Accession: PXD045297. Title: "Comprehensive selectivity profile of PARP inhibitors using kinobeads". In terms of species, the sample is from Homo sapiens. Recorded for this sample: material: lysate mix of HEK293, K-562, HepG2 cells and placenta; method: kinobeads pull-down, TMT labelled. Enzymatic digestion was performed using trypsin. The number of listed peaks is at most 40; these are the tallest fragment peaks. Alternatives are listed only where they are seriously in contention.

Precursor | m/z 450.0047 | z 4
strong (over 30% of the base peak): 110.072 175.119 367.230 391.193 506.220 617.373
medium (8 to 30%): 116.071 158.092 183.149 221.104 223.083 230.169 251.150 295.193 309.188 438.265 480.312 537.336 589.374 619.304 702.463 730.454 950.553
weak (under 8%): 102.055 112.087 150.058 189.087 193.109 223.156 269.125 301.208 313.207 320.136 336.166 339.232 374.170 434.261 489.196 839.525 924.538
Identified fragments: 110.072: H immonium, 391.193: y3, 506.220: y4, 175.119: y1, 617.373: b3, 367.230: b1, 619.304: y5, 730.454: b4, 480.312: b2, 230.169: whole tag, 309.188: b3++, 589.374: a3, 950.553: b6-H2O, 702.463: a4, 158.092: y1-NH3, 251.150: LH internal, 489.196: y4-NH3, 434.261: b5++, 336.166: HTP internal, 339.232: a1, 374.170: y3-NH3, 223.156: LH-CO internal, 112.087: R-NH3 immonium, 102.055: E immonium
Suggested sequence: [TMT6plex]-HLHIHTPLLDSER
Est. probability: 0.99
Modifications: a TMT 6/10/11-plex tag on the N-terminus; Molecular formula: C77[13C]4H130N23[15N]O22; Precursor error: +0.0 ppm; Share of listed intensity explained: 79%; Bonds covered: 9 of 12; Species: Homo sapiens